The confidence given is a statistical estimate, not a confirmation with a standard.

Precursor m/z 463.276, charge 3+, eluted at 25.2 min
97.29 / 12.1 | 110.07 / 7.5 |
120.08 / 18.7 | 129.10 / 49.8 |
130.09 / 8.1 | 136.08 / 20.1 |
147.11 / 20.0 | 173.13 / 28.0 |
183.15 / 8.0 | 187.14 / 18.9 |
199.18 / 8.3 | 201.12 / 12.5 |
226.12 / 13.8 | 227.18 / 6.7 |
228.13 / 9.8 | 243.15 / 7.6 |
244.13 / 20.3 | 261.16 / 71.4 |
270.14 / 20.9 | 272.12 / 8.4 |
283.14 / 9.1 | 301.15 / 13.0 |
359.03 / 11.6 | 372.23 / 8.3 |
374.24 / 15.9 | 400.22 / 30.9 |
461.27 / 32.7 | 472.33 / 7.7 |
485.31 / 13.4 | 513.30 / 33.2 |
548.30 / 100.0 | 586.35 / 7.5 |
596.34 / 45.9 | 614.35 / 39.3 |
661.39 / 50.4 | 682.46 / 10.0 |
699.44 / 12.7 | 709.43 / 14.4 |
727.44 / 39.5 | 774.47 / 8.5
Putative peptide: KGDVLTLLSSINK
Certainty: 99%
PTMs: none
Explained intensity: 83%
Cleavages seen: 10 of 12
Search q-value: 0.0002
Protein's organism: Homo sapiens
Precursor neutral mass: 1386.806 Da
Order not shown by the fragments: K1-D3
Identified fragments: 129.10 -> y1-H2O+ | 130.09 -> y1-NH3+ | 147.11 -> y1+ | 173.13 -> internal-LS-CO | 199.18 -> internal-LL-CO | 201.12 -> internal-LS | 227.18 -> internal-LL | 228.13 -> internal-IN | 243.15 -> y2-H2O+ | 244.13 -> y2-NH3+ | 261.16 -> y2+ | 272.12 -> internal-GDV | 283.14 -> b3-H2O+ | 301.15 -> b3+ | 372.23 -> a4+ | 374.24 -> y3+ | 400.22 -> b4+ | 461.27 -> y4+ | 485.31 -> a5+ | 513.30 -> b5+ | 548.30 -> y5+ | 586.35 -> a6+ | 596.34 -> b6-H2O+ | 614.35 -> b6+ | 661.39 -> y6+ | 699.44 -> a7+ | 709.43 -> b7-H2O+ | 727.44 -> b7+ | 774.47 -> y7+

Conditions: The sample under study is from Homo sapiens. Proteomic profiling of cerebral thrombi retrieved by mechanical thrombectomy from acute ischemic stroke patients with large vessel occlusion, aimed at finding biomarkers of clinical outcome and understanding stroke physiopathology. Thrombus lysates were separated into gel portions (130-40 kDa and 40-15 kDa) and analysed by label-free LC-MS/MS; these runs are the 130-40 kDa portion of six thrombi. Recorded for this sample: material: cerebral thrombus; clinical group: acute ischemic stroke with large vessel occlusion; treatment: mechanical thrombectomy; extract: gel portion 130-40 kDa, in-gel tryptic digest. Proteolysis: trypsin. Tandem mass spectra were obtained on Q Exactive by means of HCD fragmentation.